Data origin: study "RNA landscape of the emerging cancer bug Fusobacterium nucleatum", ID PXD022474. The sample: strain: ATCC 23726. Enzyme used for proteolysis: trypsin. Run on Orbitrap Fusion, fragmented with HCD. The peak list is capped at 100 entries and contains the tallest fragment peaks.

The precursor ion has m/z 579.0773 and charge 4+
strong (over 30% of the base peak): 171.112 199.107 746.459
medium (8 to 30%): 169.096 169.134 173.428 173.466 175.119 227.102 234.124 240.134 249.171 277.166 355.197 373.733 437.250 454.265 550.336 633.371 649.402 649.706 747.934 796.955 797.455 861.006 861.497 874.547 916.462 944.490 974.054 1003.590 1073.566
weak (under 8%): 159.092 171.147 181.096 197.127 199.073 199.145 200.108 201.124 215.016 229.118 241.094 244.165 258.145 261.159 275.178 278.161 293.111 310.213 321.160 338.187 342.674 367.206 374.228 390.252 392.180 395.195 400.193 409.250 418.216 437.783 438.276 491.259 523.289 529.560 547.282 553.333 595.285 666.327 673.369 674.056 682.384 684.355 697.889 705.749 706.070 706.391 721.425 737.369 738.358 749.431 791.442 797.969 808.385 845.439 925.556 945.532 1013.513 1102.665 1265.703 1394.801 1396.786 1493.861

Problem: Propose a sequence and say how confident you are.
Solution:
1. PTPAPEKVVEYVEKPVIVYR 99%

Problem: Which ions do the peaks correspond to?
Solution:
* 169.096 = internal PA
* 169.134 = internal PV-28
* 171.112 = a2
* 175.119 = y1
* 181.096 = b2-18
* 197.127 = internal PV
* 199.107 = b2
* 199.145 = internal VV
* 201.124 = internal VE-28
* 227.102 = internal PE
* 229.118 = internal VE
* 240.134 = internal EK-18
* 258.145 = internal EK
* 293.111 = internal EY
* 310.213 = internal PVI
* 321.160 = y2-17
* 338.187 = y2
* 355.197 = internal PEK
* 373.733 = y6^2+
* 392.180 = internal VEY
* 395.195 = internal PAPE
* 437.250 = y3
* 437.783 = y7^2+
* 454.265 = internal PEKV
* 523.289 = b14^3+
* 550.336 = y4
* 553.333 = internal PEKVV
* 633.371 = y10^2+
* 649.402 = y5
* 649.706 = y16^3+
* 682.384 = internal PEKVVE
* 697.889 = y11^2+
* 746.459 = y6
* 796.955 = y13^2+
* 797.455 = y13^2+ isotope
* 861.006 = y14^2+
* 874.547 = y7
* 974.054 = y16^2+
* 1003.590 = y8
* 1102.665 = y9
* 1265.703 = y10
* 1493.861 = y12

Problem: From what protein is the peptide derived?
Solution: Major outer membrane protein (HMPREF0397_1003, D5RCR8), residues 27 to 46.

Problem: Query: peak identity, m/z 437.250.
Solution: m/z 437.250 is due to y3, that is, the last 3 residues (VYR), charge 1+.

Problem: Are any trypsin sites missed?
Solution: 1, after K7.

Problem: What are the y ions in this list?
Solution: y1, y2, y3, y4, y5, y6, y7, y8, y9, y10, y11, y12, y13, y14 and y16.